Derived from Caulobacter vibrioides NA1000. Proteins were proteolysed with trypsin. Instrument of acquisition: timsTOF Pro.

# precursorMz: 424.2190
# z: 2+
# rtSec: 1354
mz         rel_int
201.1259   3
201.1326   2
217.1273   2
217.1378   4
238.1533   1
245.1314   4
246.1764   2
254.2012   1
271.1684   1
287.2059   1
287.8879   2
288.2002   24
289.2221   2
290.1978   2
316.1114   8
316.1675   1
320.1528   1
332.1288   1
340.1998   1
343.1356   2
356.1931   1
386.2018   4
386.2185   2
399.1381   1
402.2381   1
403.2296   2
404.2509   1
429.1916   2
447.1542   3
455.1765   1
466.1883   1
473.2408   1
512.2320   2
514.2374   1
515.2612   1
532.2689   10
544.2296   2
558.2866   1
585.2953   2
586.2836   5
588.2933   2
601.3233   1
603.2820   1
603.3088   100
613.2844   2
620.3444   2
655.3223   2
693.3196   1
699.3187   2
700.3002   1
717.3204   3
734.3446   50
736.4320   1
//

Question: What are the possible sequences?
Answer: LMAEDIR, probability 99%

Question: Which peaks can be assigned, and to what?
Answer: 217.1378 is a_2 | 245.1314 is b_2 | 288.2002 is y_2 | 316.1114 is int AED | 316.1675 is b_3 | 332.1288 is int MAE | 386.2018 is y_3-NH3 | 403.2296 is y_3 | 447.1542 is int MAED | 532.2689 is y_4 | 585.2953 is y_5-H2O | 586.2836 is y_5-NH3 | 603.3088 is y_5 | 655.3223 is b_6-H2O | 717.3204 is y_6-NH3 | 734.3446 is y_6